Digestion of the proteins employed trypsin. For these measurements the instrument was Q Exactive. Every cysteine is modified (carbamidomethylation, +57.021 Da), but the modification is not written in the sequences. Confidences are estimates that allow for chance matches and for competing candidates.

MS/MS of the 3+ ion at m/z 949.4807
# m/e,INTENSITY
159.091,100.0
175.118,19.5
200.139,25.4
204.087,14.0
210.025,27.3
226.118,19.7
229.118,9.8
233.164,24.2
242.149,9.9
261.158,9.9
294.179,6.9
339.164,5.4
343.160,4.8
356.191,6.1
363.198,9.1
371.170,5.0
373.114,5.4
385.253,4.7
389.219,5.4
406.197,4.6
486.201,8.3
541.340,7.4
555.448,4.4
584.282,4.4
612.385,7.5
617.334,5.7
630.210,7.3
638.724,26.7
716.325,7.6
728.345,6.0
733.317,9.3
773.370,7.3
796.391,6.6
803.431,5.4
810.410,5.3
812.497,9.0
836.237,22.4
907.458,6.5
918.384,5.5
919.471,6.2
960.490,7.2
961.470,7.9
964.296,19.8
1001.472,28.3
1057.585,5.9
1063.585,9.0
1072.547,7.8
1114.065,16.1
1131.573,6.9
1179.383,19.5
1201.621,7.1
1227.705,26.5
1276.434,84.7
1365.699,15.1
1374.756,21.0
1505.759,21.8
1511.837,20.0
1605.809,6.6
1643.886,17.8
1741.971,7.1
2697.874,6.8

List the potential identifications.
FLQACPDCLVMHFSNTITVAGVPIR
Confidence: 99%

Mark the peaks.
175.118: y1
233.164: a2
261.158: b2
373.114: internal CPD
385.253: y3
389.219: b3
486.201: internal PDCL
541.340: y5
612.385: y6
812.497: y8
1114.065: y20++
1227.705: y12
1374.756: y13
1511.837: y14
1741.971: y16

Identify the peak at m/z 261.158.
That peak, m/z 261.158, is b2: the first 2 residues (FL), charge 1+.

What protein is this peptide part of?
Saxitoxin and tetrodotoxin-binding protein 1 (LOC106611802, A0A1S3SU51), residues 128 to 152.